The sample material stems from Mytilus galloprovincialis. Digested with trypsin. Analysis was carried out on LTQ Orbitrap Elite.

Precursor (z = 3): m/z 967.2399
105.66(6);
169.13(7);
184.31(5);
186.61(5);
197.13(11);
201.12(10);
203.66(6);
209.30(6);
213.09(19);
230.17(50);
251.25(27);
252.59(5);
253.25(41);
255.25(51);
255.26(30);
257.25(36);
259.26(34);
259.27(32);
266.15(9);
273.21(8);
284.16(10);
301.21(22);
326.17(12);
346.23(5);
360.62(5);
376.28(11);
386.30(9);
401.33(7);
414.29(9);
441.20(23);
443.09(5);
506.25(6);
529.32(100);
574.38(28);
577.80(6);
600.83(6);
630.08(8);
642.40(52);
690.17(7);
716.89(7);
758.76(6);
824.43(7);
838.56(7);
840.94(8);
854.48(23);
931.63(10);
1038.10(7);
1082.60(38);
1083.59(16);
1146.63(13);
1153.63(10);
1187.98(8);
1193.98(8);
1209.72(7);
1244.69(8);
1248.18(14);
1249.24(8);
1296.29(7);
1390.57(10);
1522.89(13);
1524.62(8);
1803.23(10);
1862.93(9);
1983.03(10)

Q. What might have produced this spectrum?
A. (tmt)-ALDIPDIDVPVSIIYDK(tmt)PTK(tmt)
ID confidence: 0.99

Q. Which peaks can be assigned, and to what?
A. [(230.17, "intact tag"), (266.15, "PVS-18 internal"), (273.21, "a1"), (284.16, "PVS internal"), (301.21, "b1"), (326.17, "DIP internal"), (376.28, "y1"), (386.30, "a2"), (414.29, "b2"), (441.20, "DIPD internal"), (529.32, "b3"), (574.38, "y3"), (642.40, "b4"), (854.48, "b6"), (931.63, "y4"), (1082.60, "b8"), (1209.72, "y6")]

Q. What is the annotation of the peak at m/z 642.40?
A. The peak at m/z 642.40 comes from b4, that is, the first 4 residues (ALDI), charge 1+.